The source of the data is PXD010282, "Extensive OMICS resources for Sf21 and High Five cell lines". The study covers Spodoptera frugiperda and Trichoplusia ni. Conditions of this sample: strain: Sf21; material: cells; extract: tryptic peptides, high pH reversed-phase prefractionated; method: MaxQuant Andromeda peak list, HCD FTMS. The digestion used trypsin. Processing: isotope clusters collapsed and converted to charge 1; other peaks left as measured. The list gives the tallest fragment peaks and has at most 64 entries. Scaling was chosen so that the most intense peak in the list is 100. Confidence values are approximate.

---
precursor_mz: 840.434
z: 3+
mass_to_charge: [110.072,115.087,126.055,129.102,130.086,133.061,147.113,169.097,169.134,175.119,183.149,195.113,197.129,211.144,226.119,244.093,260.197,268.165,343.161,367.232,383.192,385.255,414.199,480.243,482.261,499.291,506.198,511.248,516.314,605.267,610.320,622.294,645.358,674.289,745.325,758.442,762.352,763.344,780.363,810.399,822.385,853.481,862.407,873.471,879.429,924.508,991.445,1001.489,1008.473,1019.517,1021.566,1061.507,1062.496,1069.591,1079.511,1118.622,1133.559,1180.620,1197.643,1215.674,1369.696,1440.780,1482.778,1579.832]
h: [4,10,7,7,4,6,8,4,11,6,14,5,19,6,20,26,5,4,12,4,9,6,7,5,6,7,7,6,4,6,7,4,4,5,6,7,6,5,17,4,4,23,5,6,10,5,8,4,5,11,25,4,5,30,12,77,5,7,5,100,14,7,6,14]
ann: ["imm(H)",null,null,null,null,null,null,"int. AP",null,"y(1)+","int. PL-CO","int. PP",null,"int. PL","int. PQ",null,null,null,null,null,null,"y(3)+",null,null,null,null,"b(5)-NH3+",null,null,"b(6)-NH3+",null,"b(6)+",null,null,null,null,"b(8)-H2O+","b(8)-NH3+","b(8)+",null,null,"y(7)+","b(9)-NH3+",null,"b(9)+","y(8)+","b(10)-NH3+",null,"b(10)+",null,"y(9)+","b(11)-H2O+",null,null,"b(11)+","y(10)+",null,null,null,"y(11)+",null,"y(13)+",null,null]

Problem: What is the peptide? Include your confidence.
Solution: QHGAEVSAVEAPQPPPAPELEPLR
Posterior probability: 99%
Competing matches: nothing close